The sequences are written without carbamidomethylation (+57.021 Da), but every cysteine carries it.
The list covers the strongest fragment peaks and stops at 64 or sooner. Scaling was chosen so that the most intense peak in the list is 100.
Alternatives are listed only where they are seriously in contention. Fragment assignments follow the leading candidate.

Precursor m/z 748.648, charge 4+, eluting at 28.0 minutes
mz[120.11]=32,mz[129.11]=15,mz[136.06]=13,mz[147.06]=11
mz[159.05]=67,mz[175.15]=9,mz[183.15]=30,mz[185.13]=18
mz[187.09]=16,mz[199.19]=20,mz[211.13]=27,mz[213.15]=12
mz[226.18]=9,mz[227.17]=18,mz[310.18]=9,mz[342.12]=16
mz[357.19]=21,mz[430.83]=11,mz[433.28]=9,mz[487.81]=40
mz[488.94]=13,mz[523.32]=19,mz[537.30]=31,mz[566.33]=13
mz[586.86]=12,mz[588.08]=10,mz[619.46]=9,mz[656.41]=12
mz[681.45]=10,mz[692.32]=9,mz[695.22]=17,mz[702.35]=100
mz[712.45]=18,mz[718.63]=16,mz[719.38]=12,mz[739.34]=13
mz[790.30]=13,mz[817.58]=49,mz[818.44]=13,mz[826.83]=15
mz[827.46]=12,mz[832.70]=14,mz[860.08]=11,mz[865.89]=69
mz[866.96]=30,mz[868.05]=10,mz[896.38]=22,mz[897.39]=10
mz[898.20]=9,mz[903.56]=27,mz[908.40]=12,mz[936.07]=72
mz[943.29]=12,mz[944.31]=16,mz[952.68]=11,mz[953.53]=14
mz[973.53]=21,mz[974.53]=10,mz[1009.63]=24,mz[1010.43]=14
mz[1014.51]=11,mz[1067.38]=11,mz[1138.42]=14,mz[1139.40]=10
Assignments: imm. Y 136.06, imm. W 159.05, y1 175.15, b2 187.09, y7²⁺ 433.28, y11²⁺ 619.46, y12²⁺ 712.45, y6-H2O or b14-H2O²⁺ 719.38, y21³⁺ 790.30, y14²⁺ 817.58, y23³⁺ 865.89, y25³⁺ 936.07, y17²⁺ 973.53, y9 1067.38, y10 1138.42, y10 isotope 1139.40
First choice: SVPLVQVDAHNVVPLWVASDKQEYAAR
Match probability: 99%
Modifications: none | Chemical formula: C135H211N37O40 | Share of listed intensity explained: 32% | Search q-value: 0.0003 | Source protein: Deoxyribodipyrimidine photo-lyase (phr, Q24443) | Species: Drosophila melanogaster | Residues the ladder does not order: S1-V2, P3-L4, V5-Q6, V7-H10, N11-V13, P14-L15, S19-D20, K21-A26

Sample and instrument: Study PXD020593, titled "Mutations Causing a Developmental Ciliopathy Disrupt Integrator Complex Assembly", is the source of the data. Species in the dataset: Drosophila melanogaster and Homo sapiens. Conditions of this sample: strain: S2. Digestion protease: trypsin. MS instrument: Orbitrap Fusion. Fragment m/z values are accurate only to about 0.5.